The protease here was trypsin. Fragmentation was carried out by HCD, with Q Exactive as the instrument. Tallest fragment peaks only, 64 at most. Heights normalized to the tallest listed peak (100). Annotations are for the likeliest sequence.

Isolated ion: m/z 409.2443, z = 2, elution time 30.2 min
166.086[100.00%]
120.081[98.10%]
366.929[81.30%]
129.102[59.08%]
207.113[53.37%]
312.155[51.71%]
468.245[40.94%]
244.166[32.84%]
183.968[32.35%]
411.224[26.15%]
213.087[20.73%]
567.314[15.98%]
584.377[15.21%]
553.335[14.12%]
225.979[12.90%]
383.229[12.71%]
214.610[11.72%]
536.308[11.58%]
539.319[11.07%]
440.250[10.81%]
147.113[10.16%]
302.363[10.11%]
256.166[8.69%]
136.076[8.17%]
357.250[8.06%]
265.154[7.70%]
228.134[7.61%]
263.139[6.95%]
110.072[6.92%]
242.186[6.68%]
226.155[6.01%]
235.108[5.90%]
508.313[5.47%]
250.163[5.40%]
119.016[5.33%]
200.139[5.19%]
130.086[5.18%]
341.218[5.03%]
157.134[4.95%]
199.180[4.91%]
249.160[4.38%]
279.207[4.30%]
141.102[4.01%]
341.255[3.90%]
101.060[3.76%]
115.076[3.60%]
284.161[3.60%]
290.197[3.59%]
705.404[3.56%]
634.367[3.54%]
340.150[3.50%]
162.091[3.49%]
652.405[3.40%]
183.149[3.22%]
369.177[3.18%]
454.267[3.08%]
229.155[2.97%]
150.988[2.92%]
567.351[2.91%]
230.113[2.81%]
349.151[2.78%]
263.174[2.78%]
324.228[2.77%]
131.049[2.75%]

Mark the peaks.
166.086,y1
265.154,y2
242.186,b2
454.267,b4
553.335,b5
652.405,b6
536.308,b5-NH3
312.155,internal PDV
411.224,internal PDVV
440.250,internal KPDV
120.081,Imm-F

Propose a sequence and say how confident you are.
IKPDVVF, very likely, 90%

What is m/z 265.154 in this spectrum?
The peak at m/z 265.154 belongs to y2, i.e. the last 2 residues (VF), charge 1+.

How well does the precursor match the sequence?
Expected m/z 409.2445; deviation -0.6 ppm.